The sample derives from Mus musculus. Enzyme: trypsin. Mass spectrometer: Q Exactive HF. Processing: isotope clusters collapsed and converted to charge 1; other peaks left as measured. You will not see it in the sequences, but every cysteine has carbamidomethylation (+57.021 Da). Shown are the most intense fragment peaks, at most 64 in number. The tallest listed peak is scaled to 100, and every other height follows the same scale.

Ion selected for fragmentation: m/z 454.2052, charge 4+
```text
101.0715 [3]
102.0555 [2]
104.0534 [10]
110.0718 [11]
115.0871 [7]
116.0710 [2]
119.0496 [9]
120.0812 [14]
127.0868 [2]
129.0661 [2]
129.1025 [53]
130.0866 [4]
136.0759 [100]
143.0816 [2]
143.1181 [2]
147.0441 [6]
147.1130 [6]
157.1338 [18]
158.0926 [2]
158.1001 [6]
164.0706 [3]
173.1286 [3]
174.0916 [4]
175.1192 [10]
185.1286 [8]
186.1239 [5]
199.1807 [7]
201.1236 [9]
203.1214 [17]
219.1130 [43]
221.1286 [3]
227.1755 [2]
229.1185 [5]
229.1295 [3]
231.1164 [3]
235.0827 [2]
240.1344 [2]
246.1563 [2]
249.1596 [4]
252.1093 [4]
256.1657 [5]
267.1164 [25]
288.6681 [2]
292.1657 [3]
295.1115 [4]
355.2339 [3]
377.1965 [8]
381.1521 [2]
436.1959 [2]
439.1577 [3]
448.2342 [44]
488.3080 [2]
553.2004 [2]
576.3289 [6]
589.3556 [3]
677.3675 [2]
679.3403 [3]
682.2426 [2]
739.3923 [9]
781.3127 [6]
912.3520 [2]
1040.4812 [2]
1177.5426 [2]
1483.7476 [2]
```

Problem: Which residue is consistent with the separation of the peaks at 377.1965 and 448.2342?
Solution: The interval measures 71.0377 and matches alanine (A), residue mass 71.0371.

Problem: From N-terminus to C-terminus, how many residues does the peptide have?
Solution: 15 residues.

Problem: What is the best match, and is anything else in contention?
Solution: YMVENHGEDYKAMAR 0.99

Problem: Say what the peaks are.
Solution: [(102.0555, "immonium E"), (104.0534, "immonium M"), (110.0718, "immonium H"), (136.0759, "immonium Y"), (158.0926, "y1-NH3"), (175.1192, "y1"), (201.1236, "int VE-CO"), (203.1214, "int MV-CO"), (229.1185, "int VE"), (229.1295, "y2-NH3"), (231.1164, "int MV"), (246.1563, "y2"), (252.1093, "int NH"), (267.1164, "a2"), (288.6681, "y5++"), (292.1657, "int YK"), (295.1115, "b2"), (377.1965, "y3"), (381.1521, "int ENH"), (439.1577, "int HGED"), (448.2342, "y4"), (576.3289, "y5"), (739.3923, "y6"), (1040.4812, "y9"), (1177.5426, "y10")]

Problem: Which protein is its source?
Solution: Nucleolar protein 16 (Nop16, Q9CPT5), residues 121 to 135.

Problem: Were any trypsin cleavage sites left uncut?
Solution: Missed cleavage count: 1; located after K11.